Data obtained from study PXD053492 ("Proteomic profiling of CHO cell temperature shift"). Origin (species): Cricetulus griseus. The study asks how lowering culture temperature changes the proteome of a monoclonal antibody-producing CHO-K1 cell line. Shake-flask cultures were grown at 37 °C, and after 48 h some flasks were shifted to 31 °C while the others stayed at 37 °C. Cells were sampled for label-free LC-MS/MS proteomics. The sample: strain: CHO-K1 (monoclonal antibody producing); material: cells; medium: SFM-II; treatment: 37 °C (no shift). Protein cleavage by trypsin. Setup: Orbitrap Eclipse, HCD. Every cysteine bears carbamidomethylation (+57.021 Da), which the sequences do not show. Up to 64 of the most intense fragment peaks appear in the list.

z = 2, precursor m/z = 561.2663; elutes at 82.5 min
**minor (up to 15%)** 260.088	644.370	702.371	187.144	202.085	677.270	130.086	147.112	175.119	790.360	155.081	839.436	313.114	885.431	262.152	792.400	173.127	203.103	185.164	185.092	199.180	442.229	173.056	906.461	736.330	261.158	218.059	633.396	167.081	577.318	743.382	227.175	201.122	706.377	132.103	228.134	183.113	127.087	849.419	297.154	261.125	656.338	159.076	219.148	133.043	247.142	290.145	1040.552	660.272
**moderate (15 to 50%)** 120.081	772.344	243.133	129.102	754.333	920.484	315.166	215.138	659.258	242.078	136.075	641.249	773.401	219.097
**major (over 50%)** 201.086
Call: DGSASGTTLLEA
ID confidence: strong, 85%
Other possibilities: none close
Error: -6.0 ppm
Share of listed intensity explained: 33%
Bonds covered: 5 of 11
Precursor neutral mass: 1120.518 Da
Peak identities: {"201.086": "y2-H2O", "772.344": "b9-H2O", "659.258": "b8-H2O", "242.078": "b3-H2O", "773.401": "y8-H2O", "219.097": "y2", "260.088": "b3", "677.270": "b8", "790.360": "b9", "313.114": "b4-H2O", "885.431": "b10-H2O", "173.056": "b2"}